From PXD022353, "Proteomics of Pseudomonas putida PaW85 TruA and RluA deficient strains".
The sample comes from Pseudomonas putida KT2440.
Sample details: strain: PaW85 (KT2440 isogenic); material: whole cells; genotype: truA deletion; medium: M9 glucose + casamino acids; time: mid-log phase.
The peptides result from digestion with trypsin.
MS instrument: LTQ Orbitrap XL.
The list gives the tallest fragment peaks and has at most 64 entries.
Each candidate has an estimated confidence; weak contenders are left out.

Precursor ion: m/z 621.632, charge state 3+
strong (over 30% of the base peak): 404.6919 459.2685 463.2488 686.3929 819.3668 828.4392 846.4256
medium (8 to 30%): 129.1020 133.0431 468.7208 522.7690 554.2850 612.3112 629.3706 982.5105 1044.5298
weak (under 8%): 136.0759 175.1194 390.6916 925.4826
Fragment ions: y1 +R 175.1194, y4 +GQV 459.2685, y6 +GI 629.3706, y7 +G 686.3929, y8 +C[Carbamidomethyl] 846.4256, y10 +PT 1044.5298, y10^2+ 522.7690, b8 819.3668, immonium C(cam) 133.0431
ID: KGSTPSTC[Carbamidomethyl]PTC[Carbamidomethyl]GGIGQVR (prob. 0.90)
Formula: C74H127N25O27S2; Calculated mass: 1861.8775 Da; Source protein: Chaperone protein DnaJ (dnaJ, Q88DU3); Protein positions: 157-174; Taxon: Pseudomonas putida; Neutral mass: 1861.874 Da; Order not shown by the fragments: K1-C8, P9-T10, G13-I14, G15-V17